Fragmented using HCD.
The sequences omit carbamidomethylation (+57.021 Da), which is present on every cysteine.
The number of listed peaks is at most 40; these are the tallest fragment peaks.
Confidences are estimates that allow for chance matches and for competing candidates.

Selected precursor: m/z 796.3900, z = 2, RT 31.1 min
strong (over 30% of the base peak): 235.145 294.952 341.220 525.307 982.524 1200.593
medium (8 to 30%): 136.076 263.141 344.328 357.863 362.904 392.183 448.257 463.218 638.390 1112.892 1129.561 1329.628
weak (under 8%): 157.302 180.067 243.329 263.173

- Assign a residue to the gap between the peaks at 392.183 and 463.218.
  The difference is 71.035, which corresponds to alanine (A), residue mass 71.037.

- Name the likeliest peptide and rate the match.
  YVEAM(+15.99)TQDLPSPPK
Probability: 99%

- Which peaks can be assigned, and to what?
  y3 341.220 | y5 525.307 | y6 638.390 | y9 982.524 | y10 1129.561 | y11 1200.593 | y12 1329.628 | b2 263.141 | b3 392.183 | b4 463.218 | a2 235.145 | immonium Y 136.076

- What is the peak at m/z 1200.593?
  That peak, m/z 1200.593, is y11: the last 11 residues (AMTQDLPSPPK), charge 1+.

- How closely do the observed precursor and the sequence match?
  Theoretical m/z = 796.3873, thus error = +3.4 ppm.

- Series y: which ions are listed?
  y3, y5, y6, y9, y10, y11 and y12.